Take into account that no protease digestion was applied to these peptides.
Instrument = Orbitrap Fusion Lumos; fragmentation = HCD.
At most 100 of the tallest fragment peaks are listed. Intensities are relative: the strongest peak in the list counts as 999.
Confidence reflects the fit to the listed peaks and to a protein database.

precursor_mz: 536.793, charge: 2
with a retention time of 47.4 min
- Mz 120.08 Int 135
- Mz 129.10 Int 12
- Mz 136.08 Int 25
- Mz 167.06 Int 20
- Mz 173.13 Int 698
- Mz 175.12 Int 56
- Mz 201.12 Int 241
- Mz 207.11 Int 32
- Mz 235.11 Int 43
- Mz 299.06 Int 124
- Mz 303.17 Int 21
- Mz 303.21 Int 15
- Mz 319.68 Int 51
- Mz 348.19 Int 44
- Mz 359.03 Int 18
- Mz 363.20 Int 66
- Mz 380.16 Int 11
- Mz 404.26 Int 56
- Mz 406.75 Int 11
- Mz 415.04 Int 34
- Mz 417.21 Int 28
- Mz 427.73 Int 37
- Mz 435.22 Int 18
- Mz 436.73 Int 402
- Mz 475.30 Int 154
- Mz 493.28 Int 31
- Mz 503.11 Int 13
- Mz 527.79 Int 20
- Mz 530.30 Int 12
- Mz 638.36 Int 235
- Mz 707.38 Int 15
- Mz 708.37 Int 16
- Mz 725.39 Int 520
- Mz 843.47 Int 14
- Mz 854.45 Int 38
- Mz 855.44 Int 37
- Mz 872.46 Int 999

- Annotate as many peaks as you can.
  175.12 (y(1) +R), 303.21 (y(2) +K), 404.26 (y(3) +T), 475.30 (y(4) +A), 638.36 (y(5) +Y), 319.68 (y(5)++), 725.39 (y(6) +S), 363.20 (y(6)++), 872.46 (y(7) +F), 436.73 (y(7)++), 493.28 (y(8)++ +I), 201.12 (b(2) +SI), 348.19 (b(3) +F), 435.22 (b(4) +S), 707.38 (y(6)-H2O), 708.37 (y(6)-NH3), 854.45 (y(7)-H2O), 855.44 (y(7)-NH3), 427.73 (y(7)-H2O++), 417.21 (b(4)-H2O), 173.13 (a(2)), 527.79 (p-H2O++), 207.11 (internal FS-CO), 235.11 (internal FS), 120.08 (imm. F), 136.08 (imm. Y)

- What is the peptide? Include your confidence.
  SIFSYATKR
Confidence: almost certain

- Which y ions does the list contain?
  y1, y2, y3, y4, y5, y6, y7 and y8.

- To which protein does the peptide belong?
  C-reactive protein (CRP, P02741), residues 68 to 76.